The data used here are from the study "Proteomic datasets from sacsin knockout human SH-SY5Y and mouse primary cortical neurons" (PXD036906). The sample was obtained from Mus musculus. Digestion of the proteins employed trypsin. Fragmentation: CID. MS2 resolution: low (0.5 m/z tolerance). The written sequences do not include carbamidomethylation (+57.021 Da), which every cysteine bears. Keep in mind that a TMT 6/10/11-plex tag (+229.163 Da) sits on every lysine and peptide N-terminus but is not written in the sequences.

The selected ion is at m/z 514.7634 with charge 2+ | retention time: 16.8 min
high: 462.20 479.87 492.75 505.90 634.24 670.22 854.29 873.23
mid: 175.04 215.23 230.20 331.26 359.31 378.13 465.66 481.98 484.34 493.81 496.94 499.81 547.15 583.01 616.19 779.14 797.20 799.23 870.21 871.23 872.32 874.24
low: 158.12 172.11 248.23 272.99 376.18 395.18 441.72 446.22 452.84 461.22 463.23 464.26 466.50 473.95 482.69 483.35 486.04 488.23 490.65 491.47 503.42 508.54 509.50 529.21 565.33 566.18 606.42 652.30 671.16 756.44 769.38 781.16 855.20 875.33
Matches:
1) ESTSYGR - confident
Formula: C40[13C]4H70N11[15N]O16; Error: -1.4 ppm; Matched intensity: 42%; Cleavages seen: 6 of 6; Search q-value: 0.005; From protein: Pleckstrin homology domain-containing family A member 6 (Plekha6, Q7TQG1); Location: 411-417; Organism: Mus musculus
Peak annotations:
175.04: y1
395.18: y3
670.22: y6
359.31: b1
446.22: b2
547.15: b3
634.24: b4
797.20: b5
854.29: b6
378.13: y3-NH3
652.30: y6-H2O
529.21: b3-H2O
616.19: b4-H2O
331.26: a1
505.90: prec-H2O²⁺
671.16: y6+i
855.20: b6+i